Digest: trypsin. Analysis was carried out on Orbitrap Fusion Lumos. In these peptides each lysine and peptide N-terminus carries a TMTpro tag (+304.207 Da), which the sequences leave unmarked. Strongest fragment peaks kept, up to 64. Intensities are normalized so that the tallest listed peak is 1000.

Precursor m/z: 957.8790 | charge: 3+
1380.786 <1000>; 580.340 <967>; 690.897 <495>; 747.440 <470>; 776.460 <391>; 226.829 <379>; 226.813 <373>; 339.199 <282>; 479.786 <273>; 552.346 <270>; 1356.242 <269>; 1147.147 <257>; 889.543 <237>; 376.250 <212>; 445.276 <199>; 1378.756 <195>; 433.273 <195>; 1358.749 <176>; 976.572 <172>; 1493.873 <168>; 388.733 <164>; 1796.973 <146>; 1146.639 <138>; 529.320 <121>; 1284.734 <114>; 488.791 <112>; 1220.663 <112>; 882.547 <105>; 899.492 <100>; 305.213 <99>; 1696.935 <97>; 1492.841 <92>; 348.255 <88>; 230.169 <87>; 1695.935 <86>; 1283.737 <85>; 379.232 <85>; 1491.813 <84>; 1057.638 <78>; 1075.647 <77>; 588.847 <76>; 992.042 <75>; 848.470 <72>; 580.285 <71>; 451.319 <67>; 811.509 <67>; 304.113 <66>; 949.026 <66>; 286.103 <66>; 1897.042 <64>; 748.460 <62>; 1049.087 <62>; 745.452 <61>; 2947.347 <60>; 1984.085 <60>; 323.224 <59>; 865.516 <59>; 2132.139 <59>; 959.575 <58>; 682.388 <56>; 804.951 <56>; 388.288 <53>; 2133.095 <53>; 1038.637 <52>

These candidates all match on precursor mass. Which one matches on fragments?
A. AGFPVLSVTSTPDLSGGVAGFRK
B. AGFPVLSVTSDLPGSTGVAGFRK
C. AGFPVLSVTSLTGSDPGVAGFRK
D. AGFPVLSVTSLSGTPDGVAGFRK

B, AGFPVLSVTSDLPGSTGVAGFRK.

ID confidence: 99%
Fragment ions: y11 (1380.786); b3 (580.340); y11^2 (690.897); y12^2 (747.440); b5 (776.460); a3 (552.346); y20^2 iso1 (1147.147); b6 (889.543); b1 (376.250); b11 (1378.756); b2 (433.273); b7 (976.572); y12 (1493.873); y15 (1796.973); y20^2 (1146.639); y10 iso1 (1284.734); y5 (882.547); cleaved tag (305.213); y14 iso1 (1696.935); a1 (348.255); y14 (1695.935); y10 (1283.737); b8-H2O (1057.638); b8 (1075.647); y17^2 (992.042); y14^2 (848.470); y1 (451.319); y4 (811.509); int TSD (304.113); int TSD-H2O (286.103); a5 (748.460); y5-NH3 (865.516); y11-NH3^2 (682.388); y13^2 (804.951); y7 (1038.637)